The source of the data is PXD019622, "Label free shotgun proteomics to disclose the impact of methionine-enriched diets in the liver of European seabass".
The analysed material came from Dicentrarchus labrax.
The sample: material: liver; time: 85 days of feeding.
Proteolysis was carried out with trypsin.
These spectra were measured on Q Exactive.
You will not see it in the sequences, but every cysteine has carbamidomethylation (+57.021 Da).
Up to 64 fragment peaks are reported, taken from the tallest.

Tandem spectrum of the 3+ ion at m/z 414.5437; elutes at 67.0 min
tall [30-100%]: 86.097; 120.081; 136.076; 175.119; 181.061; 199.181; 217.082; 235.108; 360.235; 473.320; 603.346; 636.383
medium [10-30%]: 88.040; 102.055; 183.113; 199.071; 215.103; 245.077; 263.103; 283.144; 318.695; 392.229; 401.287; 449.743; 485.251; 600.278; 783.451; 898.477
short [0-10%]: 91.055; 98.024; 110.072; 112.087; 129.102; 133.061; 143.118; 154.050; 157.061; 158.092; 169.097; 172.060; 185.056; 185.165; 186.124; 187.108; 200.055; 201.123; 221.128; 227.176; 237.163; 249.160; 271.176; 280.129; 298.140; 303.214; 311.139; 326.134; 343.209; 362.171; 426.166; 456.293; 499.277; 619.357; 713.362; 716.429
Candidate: DEVDFYLGKR - 99%
Modified residues: none | Elemental formula: C56H84N14O18 | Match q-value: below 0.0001 | Protein match: Large ribosomal subunit protein eL33 (A0A8C4F476) | Location: 116-125 | Organism: Dicentrarchus labrax | Observed mass: 1240.609 Da | Order not fixed by the main ion series: D1-E2
Peak labels: imm L/I 86.097, a2 217.082, imm F 120.081, y4 473.320, imm Y 136.076, y3 360.235, y5 636.383, y1 175.119, DF-CO internal 235.108, b2 245.077, a1 88.040, y6 783.451, FY-CO internal 283.144, DF internal 263.103, y7 898.477, imm E 102.055, VD internal 215.103, y6²⁺ 392.229, y7²⁺ 449.743, y5²⁺ 318.695, VD-CO internal 187.108, y8²⁺ 499.277, y3-NH3 343.209, FY internal 311.139, DFY internal 426.166, VDF internal 362.171, GK internal 186.124, y4-NH3 456.293, y1-NH3 158.092, y2 303.214, b3-H2O 326.134, y4²⁺ 237.163, y5-NH3 619.357, imm R-NH3 112.087